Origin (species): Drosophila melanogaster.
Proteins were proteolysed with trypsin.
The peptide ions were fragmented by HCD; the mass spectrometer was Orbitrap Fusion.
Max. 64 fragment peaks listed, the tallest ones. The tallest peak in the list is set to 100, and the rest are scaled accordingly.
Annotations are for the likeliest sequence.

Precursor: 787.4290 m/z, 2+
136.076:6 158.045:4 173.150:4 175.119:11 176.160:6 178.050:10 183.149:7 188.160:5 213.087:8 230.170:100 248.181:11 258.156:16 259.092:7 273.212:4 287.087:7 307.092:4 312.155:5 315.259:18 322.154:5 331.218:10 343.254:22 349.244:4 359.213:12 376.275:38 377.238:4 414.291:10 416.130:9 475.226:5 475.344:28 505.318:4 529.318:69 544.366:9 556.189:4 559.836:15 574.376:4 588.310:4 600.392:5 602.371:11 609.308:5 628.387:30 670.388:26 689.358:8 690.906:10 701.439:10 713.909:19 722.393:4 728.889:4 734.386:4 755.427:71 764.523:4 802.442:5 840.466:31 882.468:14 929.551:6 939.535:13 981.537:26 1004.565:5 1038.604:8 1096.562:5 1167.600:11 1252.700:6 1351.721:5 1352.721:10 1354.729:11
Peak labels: y2 +RM[Oxidation] 322.154, y6 734.386, b1 +[TMT6plex]-I 343.254, b2 +A 414.291, b3 +D 529.318, b4 +V 628.387, b6 +PD 840.466, b7 +V 939.535, b8 +V 1038.604, b10 +VD 1252.700, y2-CH4SO 258.156, y6-CH4SO 670.388, y8-CH4SO 882.468, y9-CH4SO 981.537, y10-CH4SO 1096.562, y11-CH4SO 1167.600, a1 315.259, a4 600.392, precursor-CH4SO++ 755.427, internal-DVP 312.155, intact tag 230.170
Candidate: [TMT6plex]-IADVPDVVVDRM[Oxidation] [firm]
Modified residues: a TMT 6/10/11-plex tag on the N-terminus and oxidation on M12
Chemical formula: C65[13C]4H117N16[15N]O22S
Precursor mass error: +3.2 ppm
Share of listed intensity explained: 58%
Protein: Isoform A of Calcium-transporting ATPase sarcoplasmic/endoplasmic reticulum type (SERCA, P22700-2)
Organism: Drosophila melanogaster
Measured neutral mass: 1572.843 Da
Order not shown by the fragments: P5-D6, V9-D10, R11-M12